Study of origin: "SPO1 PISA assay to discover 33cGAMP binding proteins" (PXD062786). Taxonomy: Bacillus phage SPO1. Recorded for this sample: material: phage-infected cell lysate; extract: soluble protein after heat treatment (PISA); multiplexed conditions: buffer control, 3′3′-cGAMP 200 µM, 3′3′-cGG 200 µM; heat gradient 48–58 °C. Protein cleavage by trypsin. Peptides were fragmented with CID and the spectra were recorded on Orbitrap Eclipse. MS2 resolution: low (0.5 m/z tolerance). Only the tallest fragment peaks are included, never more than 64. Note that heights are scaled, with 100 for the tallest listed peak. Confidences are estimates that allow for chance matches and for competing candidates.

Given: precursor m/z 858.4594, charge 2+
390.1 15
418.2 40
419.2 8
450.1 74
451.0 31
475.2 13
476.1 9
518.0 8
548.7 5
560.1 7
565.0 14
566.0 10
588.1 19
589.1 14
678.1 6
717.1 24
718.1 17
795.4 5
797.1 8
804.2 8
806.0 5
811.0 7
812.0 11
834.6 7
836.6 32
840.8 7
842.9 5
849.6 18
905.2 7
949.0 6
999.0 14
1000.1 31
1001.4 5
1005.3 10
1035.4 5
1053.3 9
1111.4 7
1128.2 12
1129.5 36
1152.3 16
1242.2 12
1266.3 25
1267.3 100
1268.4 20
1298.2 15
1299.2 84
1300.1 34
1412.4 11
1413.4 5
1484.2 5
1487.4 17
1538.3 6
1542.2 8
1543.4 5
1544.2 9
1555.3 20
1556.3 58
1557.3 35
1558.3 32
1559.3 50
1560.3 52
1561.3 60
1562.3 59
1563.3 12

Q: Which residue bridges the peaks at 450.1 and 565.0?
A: Delta = 114.9; match: aspartate (D) (residue mass 115.0).

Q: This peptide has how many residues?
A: It contains 13 residues.

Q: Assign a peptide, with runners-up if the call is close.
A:
* (+304.21)-LGIESTFVDTSSR (99%)

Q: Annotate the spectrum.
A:
y4+ 450.1
y5+ 565.0
y7+ 811.0
y10+ 1128.2
y12+ 1298.2
b1+ 418.2
b2+ 475.2
b3+ 588.1
b4+ 717.1
b5+ 804.2
b6+ 905.2
b9+ 1266.3
y10-NH3+ 1111.4
b7-NH3+ 1035.4
a1+ 390.1
a3+ 560.1
b1+ isotope 419.2

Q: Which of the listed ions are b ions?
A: b1, b2, b3, b4, b5, b6 and b9.

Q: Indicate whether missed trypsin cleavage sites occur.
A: Count: 0.

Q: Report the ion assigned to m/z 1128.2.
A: The peak at m/z 1128.2 belongs to y10+, i.e. the last 10 residues (ESTFVDTSSR), charge 1+.

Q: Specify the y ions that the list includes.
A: y4, y5, y7, y10 and y12.